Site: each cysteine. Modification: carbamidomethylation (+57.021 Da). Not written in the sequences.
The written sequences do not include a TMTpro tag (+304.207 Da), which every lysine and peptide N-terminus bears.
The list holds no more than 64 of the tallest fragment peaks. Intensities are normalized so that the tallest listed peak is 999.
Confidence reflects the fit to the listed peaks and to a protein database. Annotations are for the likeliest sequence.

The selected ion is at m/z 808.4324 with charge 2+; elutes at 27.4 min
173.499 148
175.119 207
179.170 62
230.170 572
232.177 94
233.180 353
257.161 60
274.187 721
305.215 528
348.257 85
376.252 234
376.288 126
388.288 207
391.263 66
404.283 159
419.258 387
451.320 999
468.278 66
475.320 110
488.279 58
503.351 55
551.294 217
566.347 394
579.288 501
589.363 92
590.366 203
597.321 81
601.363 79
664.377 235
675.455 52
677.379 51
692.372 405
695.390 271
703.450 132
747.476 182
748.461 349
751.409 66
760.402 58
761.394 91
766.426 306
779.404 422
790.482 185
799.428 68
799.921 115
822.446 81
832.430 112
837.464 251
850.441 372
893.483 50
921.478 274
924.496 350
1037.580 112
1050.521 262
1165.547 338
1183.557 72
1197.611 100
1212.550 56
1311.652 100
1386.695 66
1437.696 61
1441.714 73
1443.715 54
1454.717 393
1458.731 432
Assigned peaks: 451.32 is y1, 566.35 is y2, 695.39 is y3, 766.43 is y4, 837.46 is y5, 924.50 is y6, 1037.58 is y7, 1197.61 is y8, 419.26 is b1, 579.29 is b2, 692.37 is b3, 779.40 is b4, 850.44 is b5, 921.48 is b6, 1050.52 is b7, 1165.55 is b8, 677.38 is y3-H2O, 761.39 is b4-H2O, 832.43 is b5-H2O, 391.26 is a1, 551.29 is a2, 664.38 is a3, 751.41 is a4, 822.45 is a5, 893.48 is a6, 799.43 is precursor-H2O^2, 799.92 is precursor-NH3^2, 305.22 is intact tag
Peptide: NCLSAAEDK (very high, 99%)
Modified residues: only the fixed ones
Chemical formula: C55[13C]14H116N14[15N]4O23S
Theoretical neutral mass: 1614.8533 Da
Mass error: -1.9 ppm
Bond coverage: 8 of 8
Order not fixed by the main ion series: none

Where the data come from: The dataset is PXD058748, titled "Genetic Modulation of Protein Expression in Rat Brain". Organism(s): Rattus norvegicus. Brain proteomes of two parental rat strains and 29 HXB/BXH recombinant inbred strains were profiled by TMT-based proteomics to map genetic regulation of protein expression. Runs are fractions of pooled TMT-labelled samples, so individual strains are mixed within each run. The peptides come from proteins digested with trypsin. Spectra were recorded on Orbitrap Fusion using HCD fragmentation.